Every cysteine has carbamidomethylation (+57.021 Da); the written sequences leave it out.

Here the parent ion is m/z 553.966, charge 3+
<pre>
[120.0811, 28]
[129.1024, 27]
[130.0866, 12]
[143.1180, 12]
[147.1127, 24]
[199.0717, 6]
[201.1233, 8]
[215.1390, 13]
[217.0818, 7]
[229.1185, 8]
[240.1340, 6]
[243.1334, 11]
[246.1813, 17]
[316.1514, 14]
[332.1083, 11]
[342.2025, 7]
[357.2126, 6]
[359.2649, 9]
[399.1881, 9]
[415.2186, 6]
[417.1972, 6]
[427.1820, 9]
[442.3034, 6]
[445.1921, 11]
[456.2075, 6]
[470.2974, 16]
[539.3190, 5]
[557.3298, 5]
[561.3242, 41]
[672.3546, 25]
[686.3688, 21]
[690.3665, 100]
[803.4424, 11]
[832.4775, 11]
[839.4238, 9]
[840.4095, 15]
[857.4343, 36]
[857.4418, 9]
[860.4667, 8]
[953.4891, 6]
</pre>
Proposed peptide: KLDISENGLESDLVK
Estimated probability: 0.99
Modifications: none | Matched intensity: 84% | Protein's organism: Nematostella vectensis | Measured neutral mass: 1658.876 Da | Residues whose order the peaks leave open: K1-D3, S11-D12
Peak annotations: 129.1024 -> y1-H2O, 130.0866 -> y1-NH3, 147.1127 -> y1, 199.0717 -> int(SE-H2O), 201.1233 -> int(IS), 215.1390 -> int(LE-CO), 217.0818 -> int(SE), 229.1185 -> int(LD), 243.1334 -> int(LE), 246.1813 -> y2, 316.1514 -> int(DIS), 332.1083 -> int(ESD), 342.2025 -> int(LDI), 357.2126 -> b3, 359.2649 -> y3, 415.2186 -> int(SDLV), 442.3034 -> a4, 445.1921 -> int(DISE), 470.2974 -> b4, 539.3190 -> b5-H2O, 557.3298 -> b5, 561.3242 -> y5, 672.3546 -> y6-H2O, 686.3688 -> b6, 690.3665 -> y6, 803.4424 -> y7, 839.4238 -> b8-H2O, 840.4095 -> b8-NH3, 857.4343 -> b8, 860.4667 -> y8, 953.4891 -> b9-NH3

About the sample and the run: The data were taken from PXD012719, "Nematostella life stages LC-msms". Sample origin: Nematostella vectensis. Proteolysis was carried out with trypsin. The peptides were measured on Q Exactive. Note that fragments of known charge are reported as if singly charged.